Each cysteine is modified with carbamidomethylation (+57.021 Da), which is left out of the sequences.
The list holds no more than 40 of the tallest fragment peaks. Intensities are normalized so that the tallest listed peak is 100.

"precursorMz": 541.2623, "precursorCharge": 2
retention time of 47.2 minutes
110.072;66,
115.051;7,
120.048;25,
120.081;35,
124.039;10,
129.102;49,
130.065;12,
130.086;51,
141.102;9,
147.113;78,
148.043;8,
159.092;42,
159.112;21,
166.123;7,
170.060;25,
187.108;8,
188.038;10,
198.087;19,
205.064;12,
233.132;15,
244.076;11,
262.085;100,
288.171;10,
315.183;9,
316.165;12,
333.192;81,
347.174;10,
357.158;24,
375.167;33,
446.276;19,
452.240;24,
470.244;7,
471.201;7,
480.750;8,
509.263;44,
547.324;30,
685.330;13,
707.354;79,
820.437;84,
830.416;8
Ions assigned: {"147.11": "y1+ +K", "333.19": "y2+ +W", "446.28": "y3+ +L", "547.32": "y4+ +T", "707.35": "y5+ +C", "820.44": "y6+ +L", "115.05": "b2+ +GG", "262.09": "b3+ +M[Oxidation]", "375.17": "b4+ +L", "129.10": "y1-H2O+", "130.09": "y1-NH3+", "315.18": "y2-H2O+", "316.17": "y2-NH3+", "198.09": "b3-CH4SO+", "244.08": "b3-H2O+", "357.16": "b4-H2O+", "471.20": "b5-CH4SO+", "685.33": "b7-CH4SO+", "347.17": "a4+", "509.26": "parent-CH4SO++", "205.06": "GM[Oxidation] internal", "159.09": "imm. W"}
Suggested sequence: GGM[Oxidation]LCTLWK
Match confidence: firm
Precursor mass error: +0.4 ppm
Intensity explained: 72%
Observed mass: 1080.510 Da
Order not fixed by the main ion series: none

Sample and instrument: The sample was obtained from Homo sapiens. Experimental condition: tag: TAP. Digestion: trypsin. The data were collected using HCD fragmentation.